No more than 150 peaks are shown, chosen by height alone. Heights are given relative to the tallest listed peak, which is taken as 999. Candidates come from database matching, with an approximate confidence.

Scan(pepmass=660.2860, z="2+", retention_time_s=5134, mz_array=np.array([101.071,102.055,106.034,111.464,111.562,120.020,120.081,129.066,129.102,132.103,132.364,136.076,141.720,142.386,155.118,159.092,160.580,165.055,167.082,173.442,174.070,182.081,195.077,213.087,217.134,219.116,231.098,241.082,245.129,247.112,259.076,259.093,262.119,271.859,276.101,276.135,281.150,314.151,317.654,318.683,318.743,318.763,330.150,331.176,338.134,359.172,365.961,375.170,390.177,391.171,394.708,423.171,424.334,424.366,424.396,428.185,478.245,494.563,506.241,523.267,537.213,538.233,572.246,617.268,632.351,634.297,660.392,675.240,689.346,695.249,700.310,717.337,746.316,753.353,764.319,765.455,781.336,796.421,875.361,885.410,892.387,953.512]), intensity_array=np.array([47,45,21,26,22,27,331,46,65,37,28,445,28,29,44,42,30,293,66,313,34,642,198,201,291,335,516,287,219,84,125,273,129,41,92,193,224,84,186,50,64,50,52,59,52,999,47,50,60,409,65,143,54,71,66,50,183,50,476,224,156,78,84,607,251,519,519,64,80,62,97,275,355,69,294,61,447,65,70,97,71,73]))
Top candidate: EEPFNFQM[Oxidation]VY
Estimated probability: 0.99
Explained intensity: 49%
Bonds covered: 5 of 9
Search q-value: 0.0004
Source protein: Origin recognition complex subunit 4 (ORC4, O43929)
Location: 341-350
Ion assignments:
m/z 101.07: imm. Q
m/z 102.06: a1
m/z 120.08: imm. F
m/z 136.08: imm. Y
m/z 182.08: y1
m/z 231.10: a2
m/z 241.08: b2-H2O
m/z 259.09: b2
m/z 281.15: y2
m/z 338.13: b3-H2O
m/z 359.17: internal PFN
m/z 375.17: internal QM[Oxidation]V
m/z 390.18: internal NFQ
m/z 423.17: internal FQM[Oxidation]
m/z 428.19: y3
m/z 506.24: internal PFNF
m/z 537.21: internal NFQM[Oxidation]
m/z 538.23: y4-H2O
m/z 634.30: internal PFNFQ
m/z 746.32: b6-H2O
m/z 753.35: y6-CH4SO
m/z 764.32: b6
m/z 781.34: internal PFNFQM[Oxidation]
m/z 875.36: b7-NH3
m/z 892.39: b7

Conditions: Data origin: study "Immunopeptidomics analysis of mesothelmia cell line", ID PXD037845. Source species: Homo sapiens. Keep in mind that nobody digested this sample with a protease before measuring it. Instrument used: Orbitrap Fusion.